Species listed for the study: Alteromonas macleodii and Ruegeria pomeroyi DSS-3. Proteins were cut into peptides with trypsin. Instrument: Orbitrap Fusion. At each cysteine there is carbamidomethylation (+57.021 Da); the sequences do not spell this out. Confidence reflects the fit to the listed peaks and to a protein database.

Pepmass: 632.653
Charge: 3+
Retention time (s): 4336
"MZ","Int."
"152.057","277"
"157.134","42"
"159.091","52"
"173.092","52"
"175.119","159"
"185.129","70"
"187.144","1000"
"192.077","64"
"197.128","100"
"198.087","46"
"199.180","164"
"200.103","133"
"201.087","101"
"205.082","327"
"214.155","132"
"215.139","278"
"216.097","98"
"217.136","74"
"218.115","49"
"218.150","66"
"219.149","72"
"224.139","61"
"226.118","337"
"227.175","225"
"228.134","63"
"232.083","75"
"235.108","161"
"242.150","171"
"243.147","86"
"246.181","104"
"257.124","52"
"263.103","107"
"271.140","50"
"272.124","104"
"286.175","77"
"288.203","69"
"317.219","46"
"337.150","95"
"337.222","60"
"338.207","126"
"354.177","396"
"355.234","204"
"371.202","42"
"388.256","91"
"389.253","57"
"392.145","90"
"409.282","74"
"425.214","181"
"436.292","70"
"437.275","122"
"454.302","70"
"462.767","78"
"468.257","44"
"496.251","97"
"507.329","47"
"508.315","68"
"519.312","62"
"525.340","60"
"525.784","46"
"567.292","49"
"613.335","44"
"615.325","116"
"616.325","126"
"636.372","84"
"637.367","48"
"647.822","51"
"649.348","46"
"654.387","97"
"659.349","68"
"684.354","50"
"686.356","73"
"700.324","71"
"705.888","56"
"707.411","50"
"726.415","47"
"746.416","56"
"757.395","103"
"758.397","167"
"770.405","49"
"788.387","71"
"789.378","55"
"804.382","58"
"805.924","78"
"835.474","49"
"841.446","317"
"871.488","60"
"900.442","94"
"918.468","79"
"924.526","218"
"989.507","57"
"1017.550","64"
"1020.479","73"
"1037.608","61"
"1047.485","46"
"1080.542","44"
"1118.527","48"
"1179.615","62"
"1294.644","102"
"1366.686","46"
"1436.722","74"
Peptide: QLLVAEAQNTQPQQAAAD
Estimated confidence: strong, 90%
Close rivals: n/a
Modifications: none
Molecular formula: C79H130N24O30
Calculated monoisotopic mass: 1894.9385 Da
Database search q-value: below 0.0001
Protein match: Cytoskeleton protein RodZ-like C-terminal domain-containing protein (SPO2595, Q5LQ98)
Location: 384-401
Protein's organism: Ruegeria pomeroyi
Residues whose order the peaks leave open: Q1-L2, A7-Q11, P12-A16, A17-D18
Interpreted peaks:
  205.082 y2
  355.234 b3
  242.150 b2
  214.155 a2
  338.207 b3-NH3
  437.275 b4-NH3
  654.387 b6
  636.372 b6-H2O
  700.324 y7
  436.292 b4-H2O
  454.302 b4
  508.315 b5-NH3
  224.139 b2-H2O
  525.340 b5
  337.222 b3-H2O
  707.411 b7-H2O
  835.474 b8-H2O
  507.329 b5-H2O
Likely also present: DFEIAAPTGANR/2 at m/z 631.31, with y1 175.119, b2 263.103, b3 392.145, y6 615.325, y7 686.356, y8 757.395